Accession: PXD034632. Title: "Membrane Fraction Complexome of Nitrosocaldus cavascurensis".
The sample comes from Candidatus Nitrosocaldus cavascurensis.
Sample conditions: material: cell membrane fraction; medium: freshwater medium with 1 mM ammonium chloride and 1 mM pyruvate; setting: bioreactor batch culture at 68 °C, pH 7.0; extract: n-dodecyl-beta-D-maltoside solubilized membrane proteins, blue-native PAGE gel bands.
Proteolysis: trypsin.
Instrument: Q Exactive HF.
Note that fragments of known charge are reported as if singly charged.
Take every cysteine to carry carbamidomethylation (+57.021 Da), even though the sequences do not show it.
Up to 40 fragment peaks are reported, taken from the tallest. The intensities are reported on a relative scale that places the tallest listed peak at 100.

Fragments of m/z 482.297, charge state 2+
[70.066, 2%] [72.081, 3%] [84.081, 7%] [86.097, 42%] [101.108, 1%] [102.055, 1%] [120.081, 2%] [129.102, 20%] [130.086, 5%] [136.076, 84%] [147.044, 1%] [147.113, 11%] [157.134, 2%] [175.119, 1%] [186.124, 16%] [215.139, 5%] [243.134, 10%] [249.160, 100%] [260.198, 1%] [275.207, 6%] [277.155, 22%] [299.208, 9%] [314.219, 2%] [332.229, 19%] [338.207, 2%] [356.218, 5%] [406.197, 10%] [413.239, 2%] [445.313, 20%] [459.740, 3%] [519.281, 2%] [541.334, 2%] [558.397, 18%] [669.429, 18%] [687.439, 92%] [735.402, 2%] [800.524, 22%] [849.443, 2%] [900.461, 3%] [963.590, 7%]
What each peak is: y1 +K = 147.113 | y2 +K = 275.207 | y3 +G = 332.229 | y4 +I = 445.313 | y5 +I = 558.397 | y6 +E = 687.439 | y7 +I = 800.524 | b2 +YI = 277.155 | b3 +E = 406.197 | b4 +I = 519.281 | y1-H2O = 129.102 | y1-NH3 = 130.086 | y3-H2O = 314.219 | y6-H2O = 669.429 | a2 = 249.160 | p = 963.590 | internal GK = 186.124 | internal IE-CO = 215.139 | internal IE = 243.134 | internal IGK = 299.208 | internal IEI-H2O = 338.207 | internal IEI = 356.218 | internal EIIG = 413.239 | immonium K-NH3 = 84.081 | immonium L/I = 86.097 | immonium K = 101.108 | immonium E = 102.055 | immonium Y = 136.076
Possible identities:
1. YIEIIGKK | 99%
PTMs: none
Molecular formula: C46H78N10O12
Calculated mass: 962.5801 Da
Bonds covered: 7 of 7
Protein match: K(+)-insensitive pyrophosphate-energized proton pump (hppA, A0A2K5AQX4)
Residues: 625-632
Measured neutral mass: 962.579 Da